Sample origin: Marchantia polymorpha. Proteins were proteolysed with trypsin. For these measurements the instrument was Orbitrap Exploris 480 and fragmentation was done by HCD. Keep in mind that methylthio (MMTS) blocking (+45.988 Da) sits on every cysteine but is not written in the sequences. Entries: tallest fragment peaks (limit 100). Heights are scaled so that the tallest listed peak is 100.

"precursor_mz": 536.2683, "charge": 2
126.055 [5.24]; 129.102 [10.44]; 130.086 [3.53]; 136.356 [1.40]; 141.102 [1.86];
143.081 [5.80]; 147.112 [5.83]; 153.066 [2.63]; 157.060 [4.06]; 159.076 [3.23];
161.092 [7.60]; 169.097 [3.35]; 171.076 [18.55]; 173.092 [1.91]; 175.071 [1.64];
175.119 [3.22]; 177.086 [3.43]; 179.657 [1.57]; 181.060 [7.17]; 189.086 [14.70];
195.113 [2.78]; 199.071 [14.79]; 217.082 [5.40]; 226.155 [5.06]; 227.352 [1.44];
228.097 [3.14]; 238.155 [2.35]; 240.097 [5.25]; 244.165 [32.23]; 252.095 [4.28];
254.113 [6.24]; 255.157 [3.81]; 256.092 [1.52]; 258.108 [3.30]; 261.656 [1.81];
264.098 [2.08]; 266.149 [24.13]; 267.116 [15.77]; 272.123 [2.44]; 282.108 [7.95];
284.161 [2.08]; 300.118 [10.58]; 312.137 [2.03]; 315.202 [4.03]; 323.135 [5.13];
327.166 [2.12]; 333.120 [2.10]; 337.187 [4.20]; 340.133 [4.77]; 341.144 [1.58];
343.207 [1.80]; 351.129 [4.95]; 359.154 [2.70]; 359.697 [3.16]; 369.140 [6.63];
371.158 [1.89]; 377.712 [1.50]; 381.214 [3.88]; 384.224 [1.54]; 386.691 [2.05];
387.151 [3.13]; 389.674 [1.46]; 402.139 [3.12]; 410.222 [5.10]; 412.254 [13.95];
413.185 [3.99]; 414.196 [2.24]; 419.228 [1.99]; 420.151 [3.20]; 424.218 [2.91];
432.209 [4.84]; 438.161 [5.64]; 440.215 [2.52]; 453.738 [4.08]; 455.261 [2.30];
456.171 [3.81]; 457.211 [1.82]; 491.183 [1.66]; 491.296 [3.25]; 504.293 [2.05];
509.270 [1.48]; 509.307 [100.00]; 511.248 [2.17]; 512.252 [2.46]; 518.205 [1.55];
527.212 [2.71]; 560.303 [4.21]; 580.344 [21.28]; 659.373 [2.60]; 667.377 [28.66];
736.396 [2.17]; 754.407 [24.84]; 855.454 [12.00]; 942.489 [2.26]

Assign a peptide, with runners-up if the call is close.
ESTSSAPPAPK - 0.99

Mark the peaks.
129.102 y1-H2O
130.086 y1-NH3
141.102 internal-AP-CO
147.112 y1
157.060 internal-SS-H2O
159.076 internal-SA
169.097 internal-AP
175.071 internal-SS
189.086 a2
195.113 internal-PP
199.071 b2-H2O
217.082 b2
226.155 y2-H2O
244.165 y2
255.157 y5^2
266.149 internal-APP
300.118 b3-H2O
315.202 y3
337.187 internal-APPA
377.712 y8^2
387.151 b4-H2O
412.254 y4
419.228 y9-H2O^2
509.307 y5
580.344 y6
667.377 y7
736.396 y8-H2O
754.407 y8
855.454 y9
942.489 y10

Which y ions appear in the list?
y1, y2, y3, y4, y5, y6, y7, y8, y9 and y10.

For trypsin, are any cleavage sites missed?
None were missed.